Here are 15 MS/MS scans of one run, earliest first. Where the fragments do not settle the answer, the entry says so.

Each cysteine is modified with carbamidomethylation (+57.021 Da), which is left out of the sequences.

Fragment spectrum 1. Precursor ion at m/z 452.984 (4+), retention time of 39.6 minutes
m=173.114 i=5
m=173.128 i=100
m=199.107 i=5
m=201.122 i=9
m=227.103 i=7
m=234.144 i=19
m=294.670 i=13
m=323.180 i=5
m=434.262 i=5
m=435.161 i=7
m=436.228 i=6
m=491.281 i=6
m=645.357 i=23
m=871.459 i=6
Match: SLQADHGKTPEGPGTVSK (0.90)
Calculated mass: 1807.9064 Da; Bonds covered: 7 of 17; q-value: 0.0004
Peak assignments:
m=173.114 i=5 "?"
m=173.128 i=100 "a2"
m=199.107 i=5 "int. TP"
m=201.122 i=9 "b2"
m=227.103 i=7 "int. PE"
m=234.144 i=19 "y2"
m=294.670 i=13 "y6^2"
m=323.180 i=5 "y7^2"
m=434.262 i=5 "y4"
m=435.161 i=7 "?"
m=436.228 i=6 "y9^2"
m=491.281 i=6 "y5"
m=645.357 i=23 "y7"
m=871.459 i=6 "?"

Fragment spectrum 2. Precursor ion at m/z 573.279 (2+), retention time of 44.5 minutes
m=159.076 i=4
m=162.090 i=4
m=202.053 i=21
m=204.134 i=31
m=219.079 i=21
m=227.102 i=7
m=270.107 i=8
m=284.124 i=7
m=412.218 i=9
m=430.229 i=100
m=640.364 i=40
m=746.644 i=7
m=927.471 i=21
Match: AM[Oxidation]TGEPLPEGK (0.90)
Calculated mass: 1144.5434 Da; Bonds covered: 4 of 10; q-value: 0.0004
Peak assignments:
m=159.076 i=4 "int. TG"
m=162.090 i=4 "?"
m=202.053 i=21 "?"
m=204.134 i=31 "y2"
m=219.079 i=21 "b2"
m=227.102 i=7 "int. EP"
m=270.107 i=8 "?"
m=284.124 i=7 "int. GEP"
m=412.218 i=9 "y4-18"
m=430.229 i=100 "y4"
m=640.364 i=40 "y6"
m=746.644 i=7 "?"
m=927.471 i=21 "y9"

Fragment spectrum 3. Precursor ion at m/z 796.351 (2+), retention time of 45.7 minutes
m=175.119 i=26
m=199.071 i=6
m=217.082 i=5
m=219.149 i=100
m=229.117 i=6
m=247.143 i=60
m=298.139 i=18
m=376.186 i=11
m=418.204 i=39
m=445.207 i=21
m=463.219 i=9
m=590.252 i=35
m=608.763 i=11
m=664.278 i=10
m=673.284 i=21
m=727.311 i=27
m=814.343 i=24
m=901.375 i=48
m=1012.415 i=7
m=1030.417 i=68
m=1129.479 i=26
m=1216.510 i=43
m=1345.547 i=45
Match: FVESVESSHGDQDR (0.99)
Calculated mass: 1590.6910 Da; Bonds covered: 10 of 13; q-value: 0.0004
Peak assignments:
m=175.119 i=26 "y1"
m=199.071 i=6 "int. ES-18"
m=217.082 i=5 "int. ES"
m=219.149 i=100 "a2"
m=229.117 i=6 "int. VE"
m=247.143 i=60 "b2"
m=298.139 i=18 "?"
m=376.186 i=11 "b3"
m=418.204 i=39 "y3"
m=445.207 i=21 "b4-18"
m=463.219 i=9 "b4"
m=590.252 i=35 "y5"
m=608.763 i=11 "y11^2"
m=664.278 i=10 "y12-18^2"
m=673.284 i=21 "y12^2"
m=727.311 i=27 "y6"
m=814.343 i=24 "y7"
m=901.375 i=48 "y8"
m=1012.415 i=7 "y9-18"
m=1030.417 i=68 "y9"
m=1129.479 i=26 "y10"
m=1216.510 i=43 "y11"
m=1345.547 i=45 "?"

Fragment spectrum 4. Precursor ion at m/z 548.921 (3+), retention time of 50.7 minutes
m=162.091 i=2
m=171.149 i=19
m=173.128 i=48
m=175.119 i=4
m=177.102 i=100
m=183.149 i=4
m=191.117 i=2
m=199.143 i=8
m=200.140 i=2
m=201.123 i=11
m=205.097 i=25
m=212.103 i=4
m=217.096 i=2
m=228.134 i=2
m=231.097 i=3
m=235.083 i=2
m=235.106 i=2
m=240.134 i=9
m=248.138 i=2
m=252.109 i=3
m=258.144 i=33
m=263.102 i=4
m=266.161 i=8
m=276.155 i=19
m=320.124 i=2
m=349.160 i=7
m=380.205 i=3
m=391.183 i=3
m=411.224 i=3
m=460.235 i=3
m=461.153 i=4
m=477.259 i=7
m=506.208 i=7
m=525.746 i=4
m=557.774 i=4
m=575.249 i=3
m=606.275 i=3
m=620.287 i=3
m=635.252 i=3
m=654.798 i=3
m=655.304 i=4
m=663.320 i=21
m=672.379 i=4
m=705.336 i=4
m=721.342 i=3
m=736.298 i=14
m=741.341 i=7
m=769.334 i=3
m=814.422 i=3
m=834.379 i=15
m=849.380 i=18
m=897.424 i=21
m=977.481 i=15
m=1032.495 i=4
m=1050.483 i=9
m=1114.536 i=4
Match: GFDPNHKITEDDEK (0.99)
Calculated mass: 1643.7427 Da; Bonds covered: 10 of 13; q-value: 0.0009
Peak assignments:
m=162.091 i=2 "?"
m=171.149 i=19 "?"
m=173.128 i=48 "?"
m=175.119 i=4 "?"
m=177.102 i=100 "a2"
m=183.149 i=4 "?"
m=191.117 i=2 "?"
m=199.143 i=8 "?"
m=200.140 i=2 "?"
m=201.123 i=11 "?"
m=205.097 i=25 "b2"
m=212.103 i=4 "int. PN"
m=217.096 i=2 "?"
m=228.134 i=2 "?"
m=231.097 i=3 "int. TE"
m=235.083 i=2 "?"
m=235.106 i=2 "int. FD-28"
m=240.134 i=9 "?"
m=248.138 i=2 "?"
m=252.109 i=3 "int. NH"
m=258.144 i=33 "y2-18"
m=263.102 i=4 "int. FD"
m=266.161 i=8 "int. HK"
m=276.155 i=19 "y2"
m=320.124 i=2 "b3"
m=349.160 i=7 "int. PNH"
m=380.205 i=3 "int. NHK"
m=391.183 i=3 "y3"
m=411.224 i=3 "?"
m=460.235 i=3 "?"
m=461.153 i=4 "int. TEDD"
m=477.259 i=7 "int. PNHK"
m=506.208 i=7 "y4"
m=525.746 i=4 "?"
m=557.774 i=4 "y9^2"
m=575.249 i=3 "?"
m=606.275 i=3 "y10-17^2"
m=620.287 i=3 "?"
m=635.252 i=3 "y5"
m=654.798 i=3 "?"
m=655.304 i=4 "?"
m=663.320 i=21 "y11^2"
m=672.379 i=4 "?"
m=705.336 i=4 "?"
m=721.342 i=3 "?"
m=736.298 i=14 "y6"
m=741.341 i=7 "?"
m=769.334 i=3 "?"
m=814.422 i=3 "?"
m=834.379 i=15 "?"
m=849.380 i=18 "y7"
m=897.424 i=21 "?"
m=977.481 i=15 "y8"
m=1032.495 i=4 "?"
m=1050.483 i=9 "?"
m=1114.536 i=4 "y9"

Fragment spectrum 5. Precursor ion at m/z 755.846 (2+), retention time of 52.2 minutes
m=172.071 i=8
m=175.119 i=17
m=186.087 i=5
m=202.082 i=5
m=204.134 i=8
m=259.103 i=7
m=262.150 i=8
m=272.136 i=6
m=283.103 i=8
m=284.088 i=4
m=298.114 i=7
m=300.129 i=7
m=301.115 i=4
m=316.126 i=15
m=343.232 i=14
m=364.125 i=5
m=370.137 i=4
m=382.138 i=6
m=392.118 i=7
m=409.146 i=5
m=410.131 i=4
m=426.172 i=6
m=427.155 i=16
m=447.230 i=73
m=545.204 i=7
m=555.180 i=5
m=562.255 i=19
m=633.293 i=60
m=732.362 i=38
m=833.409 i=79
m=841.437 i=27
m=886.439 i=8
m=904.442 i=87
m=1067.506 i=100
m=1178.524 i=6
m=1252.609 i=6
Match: GSNGQYATVADSANR (0.99)
Calculated mass: 1509.6808 Da; Bonds covered: 10 of 14; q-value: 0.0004
Peak assignments:
m=172.071 i=8 "int. NG"
m=175.119 i=17 "y1"
m=186.087 i=5 "int. GQ"
m=202.082 i=5 "int. SN"
m=204.134 i=8 "?"
m=259.103 i=7 "b3"
m=262.150 i=8 "?"
m=272.136 i=6 "y2-17"
m=283.103 i=8 "?"
m=284.088 i=4 "?"
m=298.114 i=7 "b4-18"
m=300.129 i=7 "int. NGQ"
m=301.115 i=4 "?"
m=316.126 i=15 "b4"
m=343.232 i=14 "?"
m=364.125 i=5 "?"
m=370.137 i=4 "?"
m=382.138 i=6 "?"
m=392.118 i=7 "?"
m=409.146 i=5 "?"
m=410.131 i=4 "?"
m=426.172 i=6 "b5-18"
m=427.155 i=16 "b5-17"
m=447.230 i=73 "y4"
m=545.204 i=7 "?"
m=555.180 i=5 "?"
m=562.255 i=19 "y5"
m=633.293 i=60 "y6"
m=732.362 i=38 "y7"
m=833.409 i=79 "y8"
m=841.437 i=27 "?"
m=886.439 i=8 "y9-18"
m=904.442 i=87 "y9"
m=1067.506 i=100 "y10"
m=1178.524 i=6 "y11-17"
m=1252.609 i=6 "y12"

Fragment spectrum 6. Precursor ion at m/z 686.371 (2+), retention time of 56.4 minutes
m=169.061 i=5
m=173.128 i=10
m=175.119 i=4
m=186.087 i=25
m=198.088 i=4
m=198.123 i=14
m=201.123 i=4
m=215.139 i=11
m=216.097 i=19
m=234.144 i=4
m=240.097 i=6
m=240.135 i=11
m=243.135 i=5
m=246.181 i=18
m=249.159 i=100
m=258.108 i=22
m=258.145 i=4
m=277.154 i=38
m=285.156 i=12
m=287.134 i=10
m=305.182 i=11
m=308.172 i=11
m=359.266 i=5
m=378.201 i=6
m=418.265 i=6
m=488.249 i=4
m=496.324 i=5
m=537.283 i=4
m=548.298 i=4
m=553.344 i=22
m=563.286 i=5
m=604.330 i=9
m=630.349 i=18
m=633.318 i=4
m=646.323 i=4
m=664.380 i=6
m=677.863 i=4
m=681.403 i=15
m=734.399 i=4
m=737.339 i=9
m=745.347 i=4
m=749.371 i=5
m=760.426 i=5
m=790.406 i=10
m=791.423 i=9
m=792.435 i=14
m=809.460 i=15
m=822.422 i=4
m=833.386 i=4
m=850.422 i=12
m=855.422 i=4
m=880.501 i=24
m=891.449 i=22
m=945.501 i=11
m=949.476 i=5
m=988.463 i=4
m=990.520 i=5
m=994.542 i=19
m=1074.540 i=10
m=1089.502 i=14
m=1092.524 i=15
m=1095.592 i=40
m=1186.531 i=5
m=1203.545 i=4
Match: YLTNAQQGHLVK (0.99)
Calculated mass: 1370.7306 Da; Bonds covered: 9 of 11; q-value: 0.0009
Peak assignments:
m=169.061 i=5 "?"
m=173.128 i=10 "?"
m=175.119 i=4 "?"
m=186.087 i=25 "int. NA"
m=198.088 i=4 "int. TN-18"
m=198.123 i=14 "?"
m=201.123 i=4 "?"
m=215.139 i=11 "int. LT"
m=216.097 i=19 "int. TN"
m=234.144 i=4 "?"
m=240.097 i=6 "?"
m=240.135 i=11 "?"
m=243.135 i=5 "?"
m=246.181 i=18 "y2"
m=249.159 i=100 "a2"
m=258.108 i=22 "?"
m=258.145 i=4 "?"
m=277.154 i=38 "b2"
m=285.156 i=12 "?"
m=287.134 i=10 "int. TNA"
m=305.182 i=11 "?"
m=308.172 i=11 "int. GHL"
m=359.266 i=5 "y3"
m=378.201 i=6 "b3"
m=418.265 i=6 "?"
m=488.249 i=4 "?"
m=496.324 i=5 "y4"
m=537.283 i=4 "?"
m=548.298 i=4 "y10^2"
m=553.344 i=22 "y5"
m=563.286 i=5 "b5"
m=604.330 i=9 "?"
m=630.349 i=18 "?"
m=633.318 i=4 "?"
m=646.323 i=4 "?"
m=664.380 i=6 "y6-17"
m=677.863 i=4 "precursor-17^2"
m=681.403 i=15 "y6"
m=734.399 i=4 "?"
m=737.339 i=9 "?"
m=745.347 i=4 "?"
m=749.371 i=5 "?"
m=760.426 i=5 "?"
m=790.406 i=10 "?"
m=791.423 i=9 "?"
m=792.435 i=14 "y7-17"
m=809.460 i=15 "y7"
m=822.422 i=4 "?"
m=833.386 i=4 "?"
m=850.422 i=12 "?"
m=855.422 i=4 "?"
m=880.501 i=24 "y8"
m=891.449 i=22 "?"
m=945.501 i=11 "?"
m=949.476 i=5 "?"
m=988.463 i=4 "?"
m=990.520 i=5 "?"
m=994.542 i=19 "y9"
m=1074.540 i=10 "?"
m=1089.502 i=14 "?"
m=1092.524 i=15 "?"
m=1095.592 i=40 "y10"
m=1186.531 i=5 "?"
m=1203.545 i=4 "?"

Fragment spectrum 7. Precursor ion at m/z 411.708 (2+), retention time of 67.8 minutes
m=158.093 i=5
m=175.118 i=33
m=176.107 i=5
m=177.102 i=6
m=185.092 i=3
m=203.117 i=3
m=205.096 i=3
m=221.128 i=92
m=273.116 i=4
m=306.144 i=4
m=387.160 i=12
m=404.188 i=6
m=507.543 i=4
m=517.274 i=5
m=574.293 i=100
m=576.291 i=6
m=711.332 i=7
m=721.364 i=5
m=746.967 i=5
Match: TFGLNDR (0.98)
Calculated mass: 821.4032 Da; Bonds covered: 5 of 6; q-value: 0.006
Peak assignments:
m=158.093 i=5 "y1-17"
m=175.118 i=33 "y1"
m=176.107 i=5 "?"
m=177.102 i=6 "int. FG-28"
m=185.092 i=3 "?"
m=203.117 i=3 "?"
m=205.096 i=3 "int. FG"
m=221.128 i=92 "a2"
m=273.116 i=4 "y2-17"
m=306.144 i=4 "b3"
m=387.160 i=12 "y3-17"
m=404.188 i=6 "y3"
m=507.543 i=4 "?"
m=517.274 i=5 "y4"
m=574.293 i=100 "y5"
m=576.291 i=6 "?"
m=711.332 i=7 "?"
m=721.364 i=5 "y6"
m=746.967 i=5 "?"

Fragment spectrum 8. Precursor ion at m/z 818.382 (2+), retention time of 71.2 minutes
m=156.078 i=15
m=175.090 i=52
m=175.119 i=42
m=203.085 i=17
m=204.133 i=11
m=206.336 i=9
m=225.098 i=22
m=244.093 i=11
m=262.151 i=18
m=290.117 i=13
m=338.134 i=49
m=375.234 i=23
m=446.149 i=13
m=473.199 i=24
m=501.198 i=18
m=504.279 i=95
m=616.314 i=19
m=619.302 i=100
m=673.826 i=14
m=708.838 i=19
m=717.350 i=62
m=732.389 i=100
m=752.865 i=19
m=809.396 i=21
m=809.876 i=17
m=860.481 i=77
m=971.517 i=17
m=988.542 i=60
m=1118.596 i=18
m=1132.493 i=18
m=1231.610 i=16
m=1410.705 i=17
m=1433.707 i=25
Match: MASDNEQKLDELSR (0.99)
Calculated mass: 1634.7570 Da; Bonds covered: 12 of 13; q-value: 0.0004
Peak assignments:
m=156.078 i=15 "?"
m=175.090 i=52 "a2"
m=175.119 i=42 "y1"
m=203.085 i=17 "b2"
m=204.133 i=11 "?"
m=206.336 i=9 "?"
m=225.098 i=22 "?"
m=244.093 i=11 "int. NE"
m=262.151 i=18 "y2"
m=290.117 i=13 "b3"
m=338.134 i=49 "?"
m=375.234 i=23 "y3"
m=446.149 i=13 "int. SDNE"
m=473.199 i=24 "?"
m=501.198 i=18 "?"
m=504.279 i=95 "y4"
m=616.314 i=19 "y10^2"
m=619.302 i=100 "y5"
m=673.826 i=14 "y11^2"
m=708.838 i=19 "y12-17^2"
m=717.350 i=62 "y12^2"
m=732.389 i=100 "y6"
m=752.865 i=19 "y13^2"
m=809.396 i=21 "?"
m=809.876 i=17 "precursor-17^2"
m=860.481 i=77 "y7"
m=971.517 i=17 "y8-17"
m=988.542 i=60 "y8"
m=1118.596 i=18 "?"
m=1132.493 i=18 "b10"
m=1231.610 i=16 "y10"
m=1410.705 i=17 "?"
m=1433.707 i=25 "y12"

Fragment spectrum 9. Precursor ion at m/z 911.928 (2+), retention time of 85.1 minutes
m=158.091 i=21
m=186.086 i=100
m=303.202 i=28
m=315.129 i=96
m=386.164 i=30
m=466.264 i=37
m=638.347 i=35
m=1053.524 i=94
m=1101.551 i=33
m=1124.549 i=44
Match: NAEAANQASQEAATYGVK (0.90)
Calculated mass: 1821.8493 Da; Bonds covered: 8 of 17; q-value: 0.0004
Peak assignments:
m=158.091 i=21 "a2"
m=186.086 i=100 "b2"
m=303.202 i=28 "y3"
m=315.129 i=96 "b3"
m=386.164 i=30 "b4"
m=466.264 i=37 "y4"
m=638.347 i=35 "y6"
m=1053.524 i=94 "y10"
m=1101.551 i=33 "?"
m=1124.549 i=44 "y11"

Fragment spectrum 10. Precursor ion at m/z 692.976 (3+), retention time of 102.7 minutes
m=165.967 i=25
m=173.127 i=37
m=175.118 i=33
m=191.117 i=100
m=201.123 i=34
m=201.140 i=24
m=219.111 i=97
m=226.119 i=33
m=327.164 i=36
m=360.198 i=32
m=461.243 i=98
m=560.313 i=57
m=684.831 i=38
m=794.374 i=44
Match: AFEPTQSEETYSM[Oxidation]VTANR (0.90)
Calculated mass: 2075.9106 Da; Bonds covered: 6 of 17; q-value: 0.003
Peak assignments:
m=165.967 i=25 "?"
m=173.127 i=37 "int. VT-28"
m=175.118 i=33 "y1"
m=191.117 i=100 "a2"
m=201.123 i=34 "int. VT"
m=201.140 i=24 "?"
m=219.111 i=97 "b2"
m=226.119 i=33 "?"
m=327.164 i=36 "int. PTQ"
m=360.198 i=32 "y3"
m=461.243 i=98 "y4"
m=560.313 i=57 "y5"
m=684.831 i=38 "?"
m=794.374 i=44 "y7"

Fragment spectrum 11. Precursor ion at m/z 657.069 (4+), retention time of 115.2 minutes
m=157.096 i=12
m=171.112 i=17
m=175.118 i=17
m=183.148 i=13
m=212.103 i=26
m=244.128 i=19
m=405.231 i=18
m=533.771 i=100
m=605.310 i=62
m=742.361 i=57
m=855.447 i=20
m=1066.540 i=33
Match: LGVSPM[Oxidation]RPEGQEFDPNLHEAVMR (0.90)
Calculated mass: 2624.2475 Da; Bonds covered: 7 of 22; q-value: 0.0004
Peak assignments:
m=157.096 i=12 "int. GV"
m=171.112 i=17 "b2"
m=175.118 i=17 "y1"
m=183.148 i=13 "?"
m=212.103 i=26 "int. PN"
m=244.128 i=19 "int. GVS"
m=405.231 i=18 "y3"
m=533.771 i=100 "y9^2"
m=605.310 i=62 "y5"
m=742.361 i=57 "y6"
m=855.447 i=20 "y7"
m=1066.540 i=33 "y9"

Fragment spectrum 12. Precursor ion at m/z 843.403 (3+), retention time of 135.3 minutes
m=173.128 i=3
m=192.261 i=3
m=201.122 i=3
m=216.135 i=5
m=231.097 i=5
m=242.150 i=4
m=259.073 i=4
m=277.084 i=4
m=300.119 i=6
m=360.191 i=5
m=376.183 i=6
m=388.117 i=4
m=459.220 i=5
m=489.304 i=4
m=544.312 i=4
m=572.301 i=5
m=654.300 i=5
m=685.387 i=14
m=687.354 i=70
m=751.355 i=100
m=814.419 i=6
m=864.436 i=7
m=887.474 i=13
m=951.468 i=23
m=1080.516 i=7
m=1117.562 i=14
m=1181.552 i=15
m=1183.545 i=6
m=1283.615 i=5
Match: SKQDLIEM[Oxidation]EGTVTESLPNAM[Oxidation]FR (0.99)
Calculated mass: 2527.1934 Da; Bonds covered: 11 of 21; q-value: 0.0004
Peak assignments:
m=173.128 i=3 "int. TV-28"
m=192.261 i=3 "?"
m=201.122 i=3 "int. TV"
m=216.135 i=5 "b2"
m=231.097 i=5 "int. TE"
m=242.150 i=4 "?"
m=259.073 i=4 "int. EM[Oxidation]-18"
m=277.084 i=4 "int. EM[Oxidation]"
m=300.119 i=6 "?"
m=360.191 i=5 "?"
m=376.183 i=6 "y6^2"
m=388.117 i=4 "?"
m=459.220 i=5 "b4"
m=489.304 i=4 "?"
m=544.312 i=4 "a5"
m=572.301 i=5 "b5"
m=654.300 i=5 "y5"
m=685.387 i=14 "b6"
m=687.354 i=70 "y6-64"
m=751.355 i=100 "y6"
m=814.419 i=6 "b7"
m=864.436 i=7 "y7"
m=887.474 i=13 "y8-64"
m=951.468 i=23 "y8"
m=1080.516 i=7 "y9"
m=1117.562 i=14 "y10-64"
m=1181.552 i=15 "y10"
m=1183.545 i=6 "?"
m=1283.615 i=5 "?"

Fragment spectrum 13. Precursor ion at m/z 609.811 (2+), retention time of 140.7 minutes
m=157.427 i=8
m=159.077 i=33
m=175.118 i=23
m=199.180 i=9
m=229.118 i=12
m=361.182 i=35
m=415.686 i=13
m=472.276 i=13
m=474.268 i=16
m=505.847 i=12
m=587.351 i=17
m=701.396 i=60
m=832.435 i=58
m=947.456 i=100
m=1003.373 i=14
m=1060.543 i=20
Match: ASLDMNLLGER (0.99)
Calculated mass: 1217.6074 Da; Bonds covered: 8 of 10; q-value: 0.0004
Peak assignments:
m=157.427 i=8 "?"
m=159.077 i=33 "b2"
m=175.118 i=23 "y1"
m=199.180 i=9 "?"
m=229.118 i=12 "int. LD"
m=361.182 i=35 "y3"
m=415.686 i=13 "?"
m=472.276 i=13 "?"
m=474.268 i=16 "y4"
m=505.847 i=12 "?"
m=587.351 i=17 "y5"
m=701.396 i=60 "y6"
m=832.435 i=58 "y7"
m=947.456 i=100 "y8"
m=1003.373 i=14 "?"
m=1060.543 i=20 "y9"

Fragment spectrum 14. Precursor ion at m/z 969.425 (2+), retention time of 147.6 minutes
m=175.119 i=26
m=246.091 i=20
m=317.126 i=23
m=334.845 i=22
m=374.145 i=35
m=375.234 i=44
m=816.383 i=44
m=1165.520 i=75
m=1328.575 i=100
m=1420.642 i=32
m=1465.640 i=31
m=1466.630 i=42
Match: NMAGVHYFTDYYDSVR (0.90)
Calculated mass: 1936.8414 Da; Bonds covered: 7 of 15; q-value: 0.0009
Peak assignments:
m=175.119 i=26 "y1"
m=246.091 i=20 "b2"
m=317.126 i=23 "b3"
m=334.845 i=22 "?"
m=374.145 i=35 "b4"
m=375.234 i=44 "?"
m=816.383 i=44 "?"
m=1165.520 i=75 "y9"
m=1328.575 i=100 "y10"
m=1420.642 i=32 "?"
m=1465.640 i=31 "y11"
m=1466.630 i=42 "?"

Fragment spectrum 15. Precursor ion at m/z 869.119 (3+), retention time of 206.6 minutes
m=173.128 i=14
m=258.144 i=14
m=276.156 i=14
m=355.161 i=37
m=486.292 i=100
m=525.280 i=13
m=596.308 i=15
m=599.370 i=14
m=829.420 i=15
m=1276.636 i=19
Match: SLPEQVAAIYSGINGYLDDIPLEK (0.60)
Peak assignments:
m=173.128 i=14 "a2"
m=258.144 i=14 "y2-18"
m=276.156 i=14 "y2"
m=355.161 i=37 "int. PEQ"
m=486.292 i=100 "y4"
m=525.280 i=13 "?"
m=596.308 i=15 "?"
m=599.370 i=14 "y5"
m=829.420 i=15 "y7"
m=1276.636 i=19 "y11"

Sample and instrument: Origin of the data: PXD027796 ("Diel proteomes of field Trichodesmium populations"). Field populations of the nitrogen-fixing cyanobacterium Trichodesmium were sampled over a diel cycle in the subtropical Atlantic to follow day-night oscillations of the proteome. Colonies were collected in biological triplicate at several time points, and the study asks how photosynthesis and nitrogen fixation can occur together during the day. Sample conditions: organism: Trichodesmium; material: colonies of mixed morphology; setting: open ocean surface, subtropical Atlantic; extract: SDS protein extract, tryptic digest. The digest was prepared with trypsin. Spectra from Q Exactive HF.